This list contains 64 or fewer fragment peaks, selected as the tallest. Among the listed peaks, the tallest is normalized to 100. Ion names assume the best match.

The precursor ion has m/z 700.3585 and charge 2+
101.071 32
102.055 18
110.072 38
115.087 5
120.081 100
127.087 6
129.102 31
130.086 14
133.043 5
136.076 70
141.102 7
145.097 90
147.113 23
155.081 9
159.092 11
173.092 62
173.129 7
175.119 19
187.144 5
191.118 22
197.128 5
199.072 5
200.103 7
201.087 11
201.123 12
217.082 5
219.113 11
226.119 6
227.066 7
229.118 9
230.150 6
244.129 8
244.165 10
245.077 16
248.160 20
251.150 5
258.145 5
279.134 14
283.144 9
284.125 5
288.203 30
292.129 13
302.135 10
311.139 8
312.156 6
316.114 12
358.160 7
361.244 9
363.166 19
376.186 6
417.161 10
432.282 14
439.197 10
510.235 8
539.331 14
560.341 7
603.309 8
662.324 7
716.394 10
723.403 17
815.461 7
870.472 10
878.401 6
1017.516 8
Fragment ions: immonium Q (101.071); immonium E (102.055); immonium F (120.081); y1-H2O (129.102); y1-NH3 (130.086); immonium Y (136.076); a2 (145.097); y1 (147.113); b2-H2O (155.081); b2 (173.092); QA internal (200.103); AE internal (201.087); DL-CO internal (201.123); ED-CO internal (217.082); ED-H2O internal (227.066); DL internal (229.118); y2-H2O (230.150); ED internal (245.077); y2 (248.160); FY-CO internal (283.144); b3-H2O (284.125); YQ internal (292.129); b3 (302.135); FY internal (311.139); AED internal (316.114); EDL internal (358.160); y3 (361.244); YQA internal (363.166); DLF internal (376.186); b4 (417.161); y4 (432.282); FYQ internal (439.197); FYQA internal (510.235); y5 (560.341); y6 (723.403); y7 (870.472)
Proposed sequence: TAEDLFYQAITK (99%)
PTMs: none
Precursor mass error: -0.5 ppm
Backbone bonds with an ion: 10 of 11
Protein: Amine oxidase (Lao1, A6JZK6)

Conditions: The material is from Rattus norvegicus. Experimental condition: method: nanoLC-MS/MS, data-dependent acquisition, label-free. Peptides were generated by digestion with trypsin.